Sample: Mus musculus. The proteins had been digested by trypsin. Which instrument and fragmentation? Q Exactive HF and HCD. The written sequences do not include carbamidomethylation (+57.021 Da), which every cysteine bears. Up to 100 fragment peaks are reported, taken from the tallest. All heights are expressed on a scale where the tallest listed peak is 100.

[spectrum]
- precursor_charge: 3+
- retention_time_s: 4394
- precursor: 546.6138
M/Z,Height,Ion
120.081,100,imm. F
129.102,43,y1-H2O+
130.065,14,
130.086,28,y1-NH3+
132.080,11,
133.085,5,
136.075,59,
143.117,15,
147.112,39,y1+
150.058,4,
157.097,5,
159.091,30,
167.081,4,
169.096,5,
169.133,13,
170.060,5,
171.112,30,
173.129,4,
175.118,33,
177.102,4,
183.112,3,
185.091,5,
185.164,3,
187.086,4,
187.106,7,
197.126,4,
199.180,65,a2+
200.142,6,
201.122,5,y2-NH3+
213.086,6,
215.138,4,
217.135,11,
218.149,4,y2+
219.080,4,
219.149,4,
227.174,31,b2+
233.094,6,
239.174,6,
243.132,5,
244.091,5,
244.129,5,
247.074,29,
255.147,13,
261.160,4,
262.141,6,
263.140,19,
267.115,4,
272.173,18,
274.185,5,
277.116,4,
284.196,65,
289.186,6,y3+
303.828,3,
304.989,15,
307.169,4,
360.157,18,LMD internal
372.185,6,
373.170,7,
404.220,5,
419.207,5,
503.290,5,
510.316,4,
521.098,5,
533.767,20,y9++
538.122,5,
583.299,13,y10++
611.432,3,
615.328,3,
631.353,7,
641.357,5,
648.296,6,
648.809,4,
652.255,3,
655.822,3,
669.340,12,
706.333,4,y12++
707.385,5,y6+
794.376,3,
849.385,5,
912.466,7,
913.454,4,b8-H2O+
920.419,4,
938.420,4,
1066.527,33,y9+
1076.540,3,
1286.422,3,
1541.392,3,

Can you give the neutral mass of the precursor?
The value is 1636.820 Da, the product of (m/z − 1.00728) and 3.

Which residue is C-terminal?
Lysine, K.

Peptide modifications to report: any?
No, none.

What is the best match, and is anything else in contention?
ILMDVPFDRFDAAK (confident, 99%)

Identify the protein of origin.
Protein zyg-11 homolog A (Zyg11a, A2BFL2), residues 375 to 388.

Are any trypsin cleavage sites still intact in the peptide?
It contains 1, located after R9.

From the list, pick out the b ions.
b2.

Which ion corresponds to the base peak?
m/z 120.081 represents imm. F, namely the immonium ion of phenylalanine.